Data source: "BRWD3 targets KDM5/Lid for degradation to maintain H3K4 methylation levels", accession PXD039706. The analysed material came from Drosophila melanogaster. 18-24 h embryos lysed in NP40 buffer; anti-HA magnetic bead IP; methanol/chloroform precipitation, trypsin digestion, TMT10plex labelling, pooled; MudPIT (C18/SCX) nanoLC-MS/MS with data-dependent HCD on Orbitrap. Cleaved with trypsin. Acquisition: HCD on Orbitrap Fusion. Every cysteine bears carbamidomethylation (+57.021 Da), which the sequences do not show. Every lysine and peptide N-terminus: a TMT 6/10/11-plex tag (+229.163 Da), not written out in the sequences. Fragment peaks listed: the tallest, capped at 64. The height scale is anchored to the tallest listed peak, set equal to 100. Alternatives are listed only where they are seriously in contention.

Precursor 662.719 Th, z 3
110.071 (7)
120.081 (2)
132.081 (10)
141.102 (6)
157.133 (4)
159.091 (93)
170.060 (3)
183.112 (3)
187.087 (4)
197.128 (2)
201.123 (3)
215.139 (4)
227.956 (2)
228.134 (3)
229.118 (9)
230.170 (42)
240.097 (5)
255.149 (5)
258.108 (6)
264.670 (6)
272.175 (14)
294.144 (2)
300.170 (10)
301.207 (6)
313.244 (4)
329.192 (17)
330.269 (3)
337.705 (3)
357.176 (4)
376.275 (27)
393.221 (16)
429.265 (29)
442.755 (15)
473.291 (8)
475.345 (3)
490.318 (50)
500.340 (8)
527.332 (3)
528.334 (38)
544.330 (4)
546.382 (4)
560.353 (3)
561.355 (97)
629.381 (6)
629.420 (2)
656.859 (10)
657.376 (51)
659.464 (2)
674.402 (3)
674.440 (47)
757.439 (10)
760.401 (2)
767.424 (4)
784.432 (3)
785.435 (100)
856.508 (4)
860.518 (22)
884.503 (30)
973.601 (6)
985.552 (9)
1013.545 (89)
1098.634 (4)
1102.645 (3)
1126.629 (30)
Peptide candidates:
1. AQVEQVEIWLANK | 0.99
Elemental formula: C85[13C]8H150N20[15N]2O25 | Explained intensity: 85% | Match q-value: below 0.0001 | From protein: Karst, isoform E (kst, A8JNJ6) | Location: 2732-2744 | Species: Drosophila melanogaster
Peak annotations:
  159.091 immonium W
  201.123 internal VE-CO
  228.134 internal QV
  229.118 internal VE
  230.170 intact tag
  240.097 internal EQ-H2O
  258.108 internal EQ
  272.175 internal IW-CO
  300.170 internal IW
  301.207 b1
  357.176 internal QVE
  376.275 y1
  429.265 b2
  473.291 y2-NH3
  490.318 y2
  500.340 a3
  528.334 b3
  544.330 y3-NH3
  561.355 y3
  629.381 a4
  657.376 b4
  674.440 y4
  757.439 a5
  767.424 b5-H2O
  785.435 b5
  856.508 a6
  860.518 y5
  884.503 b6
  973.601 y6
  985.552 a7
  1013.545 b7
  1098.634 a8
  1102.645 y7
  1126.629 b8